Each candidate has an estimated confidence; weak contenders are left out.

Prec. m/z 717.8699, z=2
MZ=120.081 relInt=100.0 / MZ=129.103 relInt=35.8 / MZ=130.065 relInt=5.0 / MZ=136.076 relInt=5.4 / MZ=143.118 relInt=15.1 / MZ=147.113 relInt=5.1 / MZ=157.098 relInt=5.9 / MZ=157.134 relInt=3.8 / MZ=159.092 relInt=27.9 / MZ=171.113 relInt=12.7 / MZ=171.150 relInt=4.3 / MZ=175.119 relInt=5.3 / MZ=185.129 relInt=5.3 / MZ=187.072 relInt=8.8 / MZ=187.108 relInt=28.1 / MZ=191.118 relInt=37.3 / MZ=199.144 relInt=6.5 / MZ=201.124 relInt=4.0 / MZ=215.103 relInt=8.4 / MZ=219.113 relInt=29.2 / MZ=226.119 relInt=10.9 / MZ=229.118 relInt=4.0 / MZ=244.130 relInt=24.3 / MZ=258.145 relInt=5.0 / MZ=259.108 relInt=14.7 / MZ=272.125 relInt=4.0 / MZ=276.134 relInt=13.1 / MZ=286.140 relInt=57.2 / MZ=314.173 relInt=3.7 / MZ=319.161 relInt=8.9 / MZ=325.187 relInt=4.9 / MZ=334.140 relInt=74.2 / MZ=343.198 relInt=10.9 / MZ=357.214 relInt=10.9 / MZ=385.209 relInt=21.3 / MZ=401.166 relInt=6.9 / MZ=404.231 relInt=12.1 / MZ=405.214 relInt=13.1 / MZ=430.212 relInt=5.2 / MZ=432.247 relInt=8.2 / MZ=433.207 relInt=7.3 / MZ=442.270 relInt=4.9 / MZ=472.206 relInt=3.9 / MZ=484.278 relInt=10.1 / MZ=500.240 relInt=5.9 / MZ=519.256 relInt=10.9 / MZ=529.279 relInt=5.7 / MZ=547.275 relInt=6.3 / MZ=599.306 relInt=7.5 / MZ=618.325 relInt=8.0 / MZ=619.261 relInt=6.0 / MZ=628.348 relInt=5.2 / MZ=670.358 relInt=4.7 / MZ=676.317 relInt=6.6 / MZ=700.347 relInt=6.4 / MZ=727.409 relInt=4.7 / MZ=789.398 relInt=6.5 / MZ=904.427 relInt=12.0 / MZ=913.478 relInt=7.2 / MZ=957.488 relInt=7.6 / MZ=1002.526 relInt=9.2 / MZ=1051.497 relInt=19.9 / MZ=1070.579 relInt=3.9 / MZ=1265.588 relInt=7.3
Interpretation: TGSPFKPISSND(cam)K 0.25; else another sequence or form 0.75
Precursor neutral mass: 1433.725 Da
Fragment ions:
- y1, 147.113
- y2, 319.161
- y3, 433.207
- b6, 618.325
- b10, 1002.526
- y1-H2O, 129.103
- Imm-F, 120.081

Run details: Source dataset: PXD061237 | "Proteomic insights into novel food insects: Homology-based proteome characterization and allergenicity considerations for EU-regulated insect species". Sample details: material: dried whole insect powder. Enzyme: trypsin. Mass spectrometer: Q Exactive HF.